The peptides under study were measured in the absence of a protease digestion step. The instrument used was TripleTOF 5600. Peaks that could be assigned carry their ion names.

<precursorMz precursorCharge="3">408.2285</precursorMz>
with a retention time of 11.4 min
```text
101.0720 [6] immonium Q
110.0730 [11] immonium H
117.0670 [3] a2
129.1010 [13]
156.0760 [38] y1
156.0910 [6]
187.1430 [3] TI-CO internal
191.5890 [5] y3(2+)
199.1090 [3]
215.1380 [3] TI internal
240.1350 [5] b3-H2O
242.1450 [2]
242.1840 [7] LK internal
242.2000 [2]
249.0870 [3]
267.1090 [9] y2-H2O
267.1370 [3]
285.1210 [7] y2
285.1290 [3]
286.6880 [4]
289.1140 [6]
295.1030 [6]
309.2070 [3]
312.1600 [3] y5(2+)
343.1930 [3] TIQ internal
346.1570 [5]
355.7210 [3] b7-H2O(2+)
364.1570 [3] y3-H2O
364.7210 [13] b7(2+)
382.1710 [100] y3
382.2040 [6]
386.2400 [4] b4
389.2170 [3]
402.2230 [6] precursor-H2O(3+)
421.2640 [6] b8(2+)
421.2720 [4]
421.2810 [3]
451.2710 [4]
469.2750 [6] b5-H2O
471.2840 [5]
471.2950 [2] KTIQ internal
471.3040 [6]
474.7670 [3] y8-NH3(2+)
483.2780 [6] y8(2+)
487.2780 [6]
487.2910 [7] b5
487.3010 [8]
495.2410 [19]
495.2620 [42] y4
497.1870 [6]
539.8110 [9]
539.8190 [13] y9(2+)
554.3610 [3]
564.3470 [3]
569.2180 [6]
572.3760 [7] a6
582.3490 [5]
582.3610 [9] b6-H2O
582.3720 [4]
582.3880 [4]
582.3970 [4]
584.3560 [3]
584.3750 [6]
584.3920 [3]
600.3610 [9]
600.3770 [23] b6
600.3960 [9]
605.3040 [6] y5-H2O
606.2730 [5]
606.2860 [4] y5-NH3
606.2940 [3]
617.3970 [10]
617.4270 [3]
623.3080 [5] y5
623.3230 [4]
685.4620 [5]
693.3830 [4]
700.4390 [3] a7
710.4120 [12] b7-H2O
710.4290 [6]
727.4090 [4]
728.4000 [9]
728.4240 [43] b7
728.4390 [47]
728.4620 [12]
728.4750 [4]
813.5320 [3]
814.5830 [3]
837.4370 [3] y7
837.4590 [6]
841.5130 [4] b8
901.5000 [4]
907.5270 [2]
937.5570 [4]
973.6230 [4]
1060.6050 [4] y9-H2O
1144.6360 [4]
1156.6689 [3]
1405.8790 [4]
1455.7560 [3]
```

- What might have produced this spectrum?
  * GSLKTIQIPEH	very strong

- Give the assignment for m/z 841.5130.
  The peak at m/z 841.5130 is b8: the first 8 residues (GSLKTIQI), charge 1+.

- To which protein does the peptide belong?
  Nuclear receptor coactivator 4 (NCOA4, Q13772), residues 155 to 165.